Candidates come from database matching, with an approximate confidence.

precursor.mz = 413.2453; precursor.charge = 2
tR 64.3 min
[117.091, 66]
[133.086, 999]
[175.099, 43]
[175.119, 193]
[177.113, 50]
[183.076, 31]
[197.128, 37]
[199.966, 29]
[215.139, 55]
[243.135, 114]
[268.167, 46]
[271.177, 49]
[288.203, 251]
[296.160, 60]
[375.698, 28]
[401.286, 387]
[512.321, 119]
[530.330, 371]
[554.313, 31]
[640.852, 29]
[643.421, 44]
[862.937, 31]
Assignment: [Gln->pyro-Glu]-QALEIIR (95%) / [Gln->pyro-Glu]-QALELLR (5%)
These differ only by I and L, which have the same mass.
Modified residues: cyclisation to pyroglutamate on the N-terminus; Explained intensity: 56%; Bonds covered: 5 of 6
Annotation under the best match:
ion	m/z
y1+	175.119
b2+	183.076
internal-LE-CO	215.139
internal-LE	243.135
a3+	268.167
y2-NH3+	271.177
y2+	288.203
b3+	296.160
y3+	401.286
y4-H2O+	512.321
y4+	530.330
y5+	643.421

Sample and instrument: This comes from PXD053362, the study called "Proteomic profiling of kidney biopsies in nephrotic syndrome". The sample was sourced from Homo sapiens. The enzyme used for digestion was trypsin. Spectra were acquired by HCD fragmentation; the instrument was Orbitrap Exploris 480.